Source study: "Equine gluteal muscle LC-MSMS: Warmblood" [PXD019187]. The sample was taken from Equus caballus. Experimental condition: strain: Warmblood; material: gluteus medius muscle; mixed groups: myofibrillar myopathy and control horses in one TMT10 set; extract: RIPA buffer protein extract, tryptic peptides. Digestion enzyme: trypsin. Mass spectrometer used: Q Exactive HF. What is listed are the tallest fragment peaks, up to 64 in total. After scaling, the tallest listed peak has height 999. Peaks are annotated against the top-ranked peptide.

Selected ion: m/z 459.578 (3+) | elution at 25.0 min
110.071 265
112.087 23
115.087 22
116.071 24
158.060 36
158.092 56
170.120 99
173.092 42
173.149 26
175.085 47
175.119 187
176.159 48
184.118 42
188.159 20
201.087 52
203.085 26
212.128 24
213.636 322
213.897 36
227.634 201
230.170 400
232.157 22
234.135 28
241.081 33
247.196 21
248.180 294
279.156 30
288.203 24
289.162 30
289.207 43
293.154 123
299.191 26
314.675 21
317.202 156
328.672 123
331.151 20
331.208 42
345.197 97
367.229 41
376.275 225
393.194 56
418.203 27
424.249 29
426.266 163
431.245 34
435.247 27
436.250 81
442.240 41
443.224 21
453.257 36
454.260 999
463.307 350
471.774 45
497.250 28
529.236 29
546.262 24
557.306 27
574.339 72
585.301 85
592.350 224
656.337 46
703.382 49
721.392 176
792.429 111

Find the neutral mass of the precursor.
Applying (m/z − 1.00728) × 3 yields 1375.712 Da.

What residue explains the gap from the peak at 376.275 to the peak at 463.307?
Gap: 87.032 | Match: serine (S) | Residue mass: 87.032

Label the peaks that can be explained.
376.28 y1; 463.31 y2; 232.16 y2²⁺; 592.35 y3; 721.39 y4; 792.43 y5; 317.20 b1; 454.26 b2; 227.63 b2²⁺; 585.30 b3; 293.15 b3²⁺; 656.34 b4; 328.67 b4²⁺; 393.19 b5²⁺; 574.34 y3-H2O; 703.38 y4-H2O; 436.25 b2-H2O; 289.21 a1; 426.27 a2; 557.31 a3; 173.09 internal AE-CO; 201.09 internal AE; 203.09 internal MA; 110.07 H immonium; 230.17 intact tag

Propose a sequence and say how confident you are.
[+229.1629]-SHMAEESK[+229.1629]
Confidence: almost certain